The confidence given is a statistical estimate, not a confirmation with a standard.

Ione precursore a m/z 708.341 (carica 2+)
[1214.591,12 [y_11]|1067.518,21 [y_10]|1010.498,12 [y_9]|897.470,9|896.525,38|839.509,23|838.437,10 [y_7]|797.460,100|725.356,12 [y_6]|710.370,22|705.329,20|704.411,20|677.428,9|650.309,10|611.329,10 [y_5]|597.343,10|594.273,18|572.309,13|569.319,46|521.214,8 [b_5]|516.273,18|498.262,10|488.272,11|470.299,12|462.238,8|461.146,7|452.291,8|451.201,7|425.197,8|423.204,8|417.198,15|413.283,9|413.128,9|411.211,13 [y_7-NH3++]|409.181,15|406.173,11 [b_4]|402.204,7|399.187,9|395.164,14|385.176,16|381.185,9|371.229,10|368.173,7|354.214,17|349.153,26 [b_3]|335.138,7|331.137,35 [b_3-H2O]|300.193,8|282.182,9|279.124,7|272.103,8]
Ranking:
1) NSFGDGLNHLDNL | very high, 99%
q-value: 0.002
Observed mass: 1414.667 Da

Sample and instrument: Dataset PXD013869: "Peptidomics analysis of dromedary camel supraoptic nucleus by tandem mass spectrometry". Origin (species): Camelus dromedarius. Sample conditions: run type: fraction series; material: supraoptic nucleus; setting: summer; extract: aqueous 2,5-dihydroxybenzoic acid extract, C18 HPLC fraction. The peptides went into the measurement without being digested by a protease. Measured on impact HD.